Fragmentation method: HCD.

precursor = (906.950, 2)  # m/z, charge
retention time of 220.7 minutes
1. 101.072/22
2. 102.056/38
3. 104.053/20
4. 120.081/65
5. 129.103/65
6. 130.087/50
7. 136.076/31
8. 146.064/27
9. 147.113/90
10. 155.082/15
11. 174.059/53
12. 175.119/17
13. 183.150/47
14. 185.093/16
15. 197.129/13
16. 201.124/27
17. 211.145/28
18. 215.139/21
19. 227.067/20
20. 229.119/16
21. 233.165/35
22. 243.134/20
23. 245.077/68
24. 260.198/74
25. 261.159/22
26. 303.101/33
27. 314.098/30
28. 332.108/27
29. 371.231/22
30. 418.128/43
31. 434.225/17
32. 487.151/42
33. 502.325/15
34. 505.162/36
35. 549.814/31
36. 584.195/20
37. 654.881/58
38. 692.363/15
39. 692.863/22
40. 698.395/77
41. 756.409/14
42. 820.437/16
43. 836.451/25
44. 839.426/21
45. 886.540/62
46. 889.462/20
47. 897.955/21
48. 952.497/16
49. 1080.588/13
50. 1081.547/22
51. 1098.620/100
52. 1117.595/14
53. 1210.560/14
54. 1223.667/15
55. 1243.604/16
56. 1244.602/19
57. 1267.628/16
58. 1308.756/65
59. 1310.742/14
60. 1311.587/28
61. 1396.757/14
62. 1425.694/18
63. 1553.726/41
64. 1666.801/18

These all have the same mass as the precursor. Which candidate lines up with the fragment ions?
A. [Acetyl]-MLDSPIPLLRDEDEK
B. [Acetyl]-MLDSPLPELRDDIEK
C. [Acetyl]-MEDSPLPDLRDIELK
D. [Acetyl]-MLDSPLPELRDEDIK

Option C: [Acetyl]-MEDSPLPDLRDIELK.

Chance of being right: 99%
Peak assignments: 102.056 = immonium E, 104.053 = immonium M, 129.103 = y_1-H2O, 130.087 = y_1-NH3, 146.064 = a_1, 147.113 = y_1, 174.059 = b_1, 183.150 = internal PL-CO, 185.093 = internal SP, 201.124 = internal DL-CO, 211.145 = internal PL, 215.139 = internal IE-CO, 227.067 = internal ED-H2O, 229.119 = internal DL, 243.134 = internal IE, 245.077 = internal ED, 260.198 = y_2, 303.101 = b_2, 314.098 = internal EDS-H2O, 332.108 = internal EDS, 371.231 = y_3-H2O, 418.128 = b_3, 487.151 = b_4-H2O, 502.325 = y_4, 505.162 = b_4, 549.814 = y_9++, 654.881 = y_11++, 698.395 = y_12++, 820.437 = y_14++, 886.540 = y_7, 897.955 = parent-H2O++, 1098.620 = y_9, 1308.756 = y_11, 1311.587 = b_11, 1553.726 = b_13, 1666.801 = b_14